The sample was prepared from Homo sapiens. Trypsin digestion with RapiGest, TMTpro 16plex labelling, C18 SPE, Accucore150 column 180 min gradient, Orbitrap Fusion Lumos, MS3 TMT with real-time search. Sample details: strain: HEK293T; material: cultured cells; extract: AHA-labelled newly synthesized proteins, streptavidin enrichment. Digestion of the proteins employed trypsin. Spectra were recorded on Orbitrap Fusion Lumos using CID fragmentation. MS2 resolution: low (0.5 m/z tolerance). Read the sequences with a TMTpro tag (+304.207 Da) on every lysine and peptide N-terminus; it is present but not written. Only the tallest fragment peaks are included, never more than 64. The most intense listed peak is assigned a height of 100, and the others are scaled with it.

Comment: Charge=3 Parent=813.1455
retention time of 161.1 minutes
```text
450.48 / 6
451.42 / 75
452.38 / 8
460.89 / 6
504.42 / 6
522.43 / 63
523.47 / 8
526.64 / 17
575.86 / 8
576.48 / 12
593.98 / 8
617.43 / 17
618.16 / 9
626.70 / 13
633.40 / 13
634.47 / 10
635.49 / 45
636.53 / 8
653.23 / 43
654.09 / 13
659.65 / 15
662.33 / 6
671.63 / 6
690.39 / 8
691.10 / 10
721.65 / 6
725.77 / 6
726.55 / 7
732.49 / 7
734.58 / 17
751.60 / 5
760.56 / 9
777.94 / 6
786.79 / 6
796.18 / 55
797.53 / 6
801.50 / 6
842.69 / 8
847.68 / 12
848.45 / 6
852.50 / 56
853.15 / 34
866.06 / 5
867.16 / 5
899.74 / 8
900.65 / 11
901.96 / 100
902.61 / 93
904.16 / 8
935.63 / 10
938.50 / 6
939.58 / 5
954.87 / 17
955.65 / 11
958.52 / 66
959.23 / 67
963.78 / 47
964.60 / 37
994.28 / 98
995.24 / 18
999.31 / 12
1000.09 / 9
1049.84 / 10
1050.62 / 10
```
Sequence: TQTPLLDLMSDALVLAK
Est. probability: 99%
PTMs: only the fixed ones
Calculated mass: 2436.4159 Da
Bonds covered: 9 of 16
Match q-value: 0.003
From protein: Glycylpeptide N-tetradecanoyltransferase 1 (NMT1, P30419)
Taxon: Homo sapiens
Peak assignments: y1 at 451.42, y1 13C at 452.38, y2-18 at 504.42, y2 at 522.43, y2 13C at 523.47, b8^2 at 593.98, y9^2 at 626.70, y3 at 635.49, y3 13C at 636.53, b9^2 at 659.65, b4 at 732.49, y4 at 734.58, b11^2 at 760.56, b12^2 at 796.18, y5 at 847.68, b13^2 at 852.50, y6-18 at 900.65, y14^2 or b14^2 at 901.96, b15^2 or b6 at 958.52, b16^2 at 994.28